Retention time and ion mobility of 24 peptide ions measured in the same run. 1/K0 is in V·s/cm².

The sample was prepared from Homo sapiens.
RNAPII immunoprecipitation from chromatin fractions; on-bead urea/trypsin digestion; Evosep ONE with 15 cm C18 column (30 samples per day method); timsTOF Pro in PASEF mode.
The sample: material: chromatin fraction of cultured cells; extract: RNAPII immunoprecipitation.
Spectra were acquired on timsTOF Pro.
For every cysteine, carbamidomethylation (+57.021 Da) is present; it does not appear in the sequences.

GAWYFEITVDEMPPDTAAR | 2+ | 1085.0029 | 40.3 min | 1.176
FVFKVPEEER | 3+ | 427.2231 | 23.3 min | 0.775
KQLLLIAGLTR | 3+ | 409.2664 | 28.6 min | 0.714
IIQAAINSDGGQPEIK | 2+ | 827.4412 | 20.2 min | 1.020
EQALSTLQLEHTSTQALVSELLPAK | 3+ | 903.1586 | 39.8 min | 0.968
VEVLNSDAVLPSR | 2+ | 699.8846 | 24.6 min | 0.955
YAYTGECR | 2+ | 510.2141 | 10.0 min | 0.800
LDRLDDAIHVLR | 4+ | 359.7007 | 23.9 min | 0.724
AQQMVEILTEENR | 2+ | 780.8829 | 26.5 min | 0.999
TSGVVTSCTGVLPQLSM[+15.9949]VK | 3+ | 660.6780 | 29.2 min | 0.930
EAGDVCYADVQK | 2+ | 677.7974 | 14.1 min | 0.915
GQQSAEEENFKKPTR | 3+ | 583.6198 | 8.0 min | 0.796
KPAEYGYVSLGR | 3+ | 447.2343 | 17.8 min | 0.764
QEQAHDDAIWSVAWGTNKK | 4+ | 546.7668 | 24.9 min | 0.849
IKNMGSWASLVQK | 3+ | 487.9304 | 25.1 min | 0.761
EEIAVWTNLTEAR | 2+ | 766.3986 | 32.5 min | 1.031
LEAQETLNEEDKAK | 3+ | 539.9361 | 12.0 min | 0.818
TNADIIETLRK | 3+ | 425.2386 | 20.4 min | 0.747
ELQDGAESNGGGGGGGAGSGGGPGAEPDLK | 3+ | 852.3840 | 15.2 min | 1.046
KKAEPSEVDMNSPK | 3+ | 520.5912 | 7.9 min | 0.795
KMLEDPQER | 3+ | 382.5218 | 9.1 min | 0.688
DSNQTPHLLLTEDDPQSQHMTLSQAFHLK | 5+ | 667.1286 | 31.1 min | 0.941
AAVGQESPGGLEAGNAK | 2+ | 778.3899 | 13.3 min | 0.969
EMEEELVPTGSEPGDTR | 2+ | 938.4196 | 21.6 min | 1.064